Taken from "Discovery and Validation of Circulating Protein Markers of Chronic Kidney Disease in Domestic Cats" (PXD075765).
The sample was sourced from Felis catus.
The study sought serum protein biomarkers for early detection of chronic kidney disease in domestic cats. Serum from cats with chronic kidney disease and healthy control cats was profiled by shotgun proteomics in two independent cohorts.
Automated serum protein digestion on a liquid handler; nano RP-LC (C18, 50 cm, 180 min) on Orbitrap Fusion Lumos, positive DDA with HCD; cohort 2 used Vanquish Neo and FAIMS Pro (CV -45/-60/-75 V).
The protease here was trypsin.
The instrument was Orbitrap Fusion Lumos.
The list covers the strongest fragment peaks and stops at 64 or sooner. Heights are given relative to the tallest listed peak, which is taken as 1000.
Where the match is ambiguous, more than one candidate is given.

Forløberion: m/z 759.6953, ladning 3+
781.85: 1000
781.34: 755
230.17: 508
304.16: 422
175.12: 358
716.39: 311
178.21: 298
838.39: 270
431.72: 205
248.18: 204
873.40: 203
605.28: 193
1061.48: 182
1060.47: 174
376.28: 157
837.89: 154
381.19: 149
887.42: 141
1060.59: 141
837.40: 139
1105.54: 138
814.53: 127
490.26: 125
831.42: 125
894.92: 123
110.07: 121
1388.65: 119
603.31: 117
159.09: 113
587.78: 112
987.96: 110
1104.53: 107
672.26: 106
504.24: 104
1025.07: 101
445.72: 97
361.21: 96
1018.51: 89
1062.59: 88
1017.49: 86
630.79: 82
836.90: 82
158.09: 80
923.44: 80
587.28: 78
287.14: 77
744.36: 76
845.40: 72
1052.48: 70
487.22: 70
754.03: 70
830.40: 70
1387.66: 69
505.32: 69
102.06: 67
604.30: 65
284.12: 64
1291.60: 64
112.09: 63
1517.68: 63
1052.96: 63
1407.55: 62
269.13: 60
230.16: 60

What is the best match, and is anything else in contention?
#1 [TMT6plex]-MEDREPGESWDLVAEER (confidence 99%)

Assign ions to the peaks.
102.06 E immonium; 112.09 R-NH3 immonium; 158.09 y1-NH3; 159.09 W immonium; 175.12 y1; 230.17 cleaved tag; 284.12 int. EPG; 287.14 y2-NH3; 304.16 y2; 361.21 b1; 381.19 b4²⁺; 445.72 b5²⁺; 487.22 y4-NH3; 490.26 b2; 504.24 y4; 587.28 b8²⁺; 587.78 b8²⁺ iso1; 603.31 y5; 605.28 b3; 630.79 b9²⁺; 672.26 int. PGESWD; 716.39 y6; 744.36 b4-NH3; 754.03 p-NH3³⁺; 781.34 b11²⁺; 781.85 b11²⁺ iso1; 831.42 y7; 836.90 y14²⁺; 837.40 y14²⁺ iso1; 837.89 b12²⁺; 838.39 b12²⁺ iso1; 873.40 b5-NH3; 887.42 b13²⁺; 1104.53 y9; 1105.54 y9 iso1; 1387.66 y12

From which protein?
Carboxypeptidase N subunit 2 (CPN2, A0ABI7ZCT4), residues 473 to 489.

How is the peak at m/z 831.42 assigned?
m/z 831.42 is assigned as y7, that is, the last 7 residues (DLVAEER), charge 1+.

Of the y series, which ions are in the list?
y1, y2, y4, y5, y6, y7, y9, y12 and y14.